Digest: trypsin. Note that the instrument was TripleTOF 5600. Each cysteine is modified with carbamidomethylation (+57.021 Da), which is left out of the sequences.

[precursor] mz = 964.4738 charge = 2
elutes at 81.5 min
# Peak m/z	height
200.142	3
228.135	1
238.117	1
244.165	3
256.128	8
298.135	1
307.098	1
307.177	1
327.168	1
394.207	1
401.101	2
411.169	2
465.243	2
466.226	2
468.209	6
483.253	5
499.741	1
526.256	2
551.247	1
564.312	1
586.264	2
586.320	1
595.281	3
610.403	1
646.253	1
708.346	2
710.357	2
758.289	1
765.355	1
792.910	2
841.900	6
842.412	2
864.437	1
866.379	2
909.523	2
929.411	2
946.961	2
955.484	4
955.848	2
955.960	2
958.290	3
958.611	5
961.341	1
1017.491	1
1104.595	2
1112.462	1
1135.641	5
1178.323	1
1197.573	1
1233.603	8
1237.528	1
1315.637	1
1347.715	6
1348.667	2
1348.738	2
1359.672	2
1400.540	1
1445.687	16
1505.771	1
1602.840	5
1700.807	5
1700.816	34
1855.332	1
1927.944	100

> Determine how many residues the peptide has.
Residue count: 18.

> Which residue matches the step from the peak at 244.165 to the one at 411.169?
The match is serine (S) with phosphorylation: gap 167.004, residue mass 166.998.

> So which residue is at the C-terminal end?
K, that is, lysine.

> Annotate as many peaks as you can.
200.142 (a2); 228.135 (b2); 238.117 (int(PGT-18)); 244.165 (y2); 256.128 (int(PGT)); 307.177 (b3-18); 411.169 (y3); 465.243 (b5-18); 466.226 (b5-17); 468.209 (int(PGTPD)); 483.253 (b5); 595.281 (y5); 610.403 (y6-98); 765.355 (y14-17(2+)); 841.900 (y16-18(2+)); 842.412 (y16-17(2+)); 909.523 (y9-98); 955.484 (prec-18(2+)); 955.960 (prec-17(2+)); 1135.641 (y11-98); 1233.603 (y11); 1315.637 (b13-18); 1347.715 (y13-98); 1445.687 (y13); 1505.771 (y15-98); 1602.840 (y16-98); 1700.816 (y16); 1927.944 (prec)

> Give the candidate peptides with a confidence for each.
NLPGTPDPEAEVIALS[Phospho]PK, 99%

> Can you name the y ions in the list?
y2, y3, y5, y11, y13 and y16.

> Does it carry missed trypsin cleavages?
No missed cleavages.

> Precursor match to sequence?
Referenced to the computed m/z of 964.4743, the error is -0.5 ppm.